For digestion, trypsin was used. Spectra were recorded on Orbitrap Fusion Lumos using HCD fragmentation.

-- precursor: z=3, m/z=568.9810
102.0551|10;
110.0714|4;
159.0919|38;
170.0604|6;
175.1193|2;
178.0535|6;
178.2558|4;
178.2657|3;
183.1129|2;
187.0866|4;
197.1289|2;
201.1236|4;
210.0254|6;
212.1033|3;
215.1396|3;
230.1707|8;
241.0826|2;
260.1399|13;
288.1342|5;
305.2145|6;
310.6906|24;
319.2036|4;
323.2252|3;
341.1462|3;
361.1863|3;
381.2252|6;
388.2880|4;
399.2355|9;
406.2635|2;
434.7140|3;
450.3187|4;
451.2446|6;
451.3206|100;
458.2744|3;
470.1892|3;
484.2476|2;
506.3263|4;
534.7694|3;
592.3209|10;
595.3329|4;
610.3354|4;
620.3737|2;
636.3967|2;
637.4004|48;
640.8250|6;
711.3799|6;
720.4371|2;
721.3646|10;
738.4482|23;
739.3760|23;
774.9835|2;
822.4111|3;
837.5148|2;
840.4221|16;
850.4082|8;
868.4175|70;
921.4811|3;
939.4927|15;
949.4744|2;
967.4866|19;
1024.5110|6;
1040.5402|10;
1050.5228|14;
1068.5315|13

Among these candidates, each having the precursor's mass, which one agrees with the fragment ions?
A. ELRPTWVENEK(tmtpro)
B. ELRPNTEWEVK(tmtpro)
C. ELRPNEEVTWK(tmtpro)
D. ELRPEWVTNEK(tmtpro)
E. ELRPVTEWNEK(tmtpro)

Option C: ELRPNEEVTWK(tmtpro). Tally of matched b and y ions: 2 for A, 5 for B, 14 for C, 2 for D and 2 for E.

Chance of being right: 0.99
Assignments: 451.3206 (y1); 637.4004 (y2); 319.2036 (y2²⁺); 738.4482 (y3); 837.5148 (y4); 399.2355 (b3); 610.3354 (b5); 739.3760 (b6); 868.4175 (b7); 434.7140 (b7²⁺); 967.4866 (b8); 484.2476 (b8²⁺); 1068.5315 (b9); 534.7694 (b9²⁺); 620.3737 (y2-NH3); 310.6906 (y2-NH3²⁺); 720.4371 (y3-H2O); 381.2252 (b3-H2O); 592.3209 (b5-H2O); 721.3646 (b6-H2O); 361.1863 (b6-H2O²⁺); 850.4082 (b7-H2O); 949.4744 (b8-H2O); 1050.5228 (b9-H2O); 102.0551 (a1); 215.1396 (a2); 711.3799 (a6); 840.4221 (a7); 939.4927 (a8); 1040.5402 (a9); 183.1129 (int. VT-H2O); 201.1236 (int. VT); 212.1033 (int. PN); 260.1399 (int. TW-CO); 288.1342 (int. TW); 341.1462 (int. PNE); 470.1892 (int. PNEE); 159.0919 (imm W); 305.2145 (intact tag)